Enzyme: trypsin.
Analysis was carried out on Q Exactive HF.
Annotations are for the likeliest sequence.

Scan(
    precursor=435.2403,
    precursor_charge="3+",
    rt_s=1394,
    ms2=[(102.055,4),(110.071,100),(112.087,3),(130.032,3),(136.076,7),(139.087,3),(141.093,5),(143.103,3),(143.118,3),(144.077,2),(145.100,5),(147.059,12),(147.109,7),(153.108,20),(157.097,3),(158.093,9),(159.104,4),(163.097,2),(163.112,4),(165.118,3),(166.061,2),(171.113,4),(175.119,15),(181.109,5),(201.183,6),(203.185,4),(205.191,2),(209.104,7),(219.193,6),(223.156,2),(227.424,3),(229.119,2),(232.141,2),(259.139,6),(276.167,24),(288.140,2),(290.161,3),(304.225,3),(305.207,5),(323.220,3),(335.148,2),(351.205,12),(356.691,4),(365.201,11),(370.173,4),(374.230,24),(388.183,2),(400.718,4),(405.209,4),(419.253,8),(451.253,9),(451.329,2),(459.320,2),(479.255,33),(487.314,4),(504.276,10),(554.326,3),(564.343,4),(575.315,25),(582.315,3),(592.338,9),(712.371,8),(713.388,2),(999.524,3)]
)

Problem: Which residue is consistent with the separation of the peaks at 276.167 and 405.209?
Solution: With a residue mass of 129.043, glutamate (E) matches the gap of 129.042.

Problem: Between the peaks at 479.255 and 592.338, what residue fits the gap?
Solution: Gap: 113.083 | Match: leucine or isoleucine (L/I) | Residue mass: 113.084

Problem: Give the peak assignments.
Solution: 175.119 is y1 | 276.167 is y2 | 405.209 is y3 | 504.276 is y4 | 575.315 is y5 | 712.371 is y6 | 356.691 is y6++ | 479.255 is b1 | 592.338 is b2 | 365.201 is b3++ | 400.718 is b4++ | 158.093 is y1-NH3 | 259.139 is y2-NH3 | 388.183 is y3-NH3 | 564.343 is a2 | 143.118 is AV-CO internal | 171.113 is AV internal | 181.109 is HA-CO internal | 209.104 is HA internal | 229.119 is VE internal | 102.055 is immonium E | 110.071 is immonium H | 112.087 is immonium R-NH3

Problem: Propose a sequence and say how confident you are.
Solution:
* (+304.21)-C(+71.04)IHAVETR, 0.90

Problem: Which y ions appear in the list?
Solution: y1, y2, y3, y4, y5 and y6.

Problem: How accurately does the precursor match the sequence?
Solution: With a calculated m/z of 435.2413, the error comes to -2.3 ppm.

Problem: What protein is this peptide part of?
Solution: Rho GTPase-activating protein 10 (A0A8C2PHX8), residues 444 to 451; number of other genes with the same peptide: 11.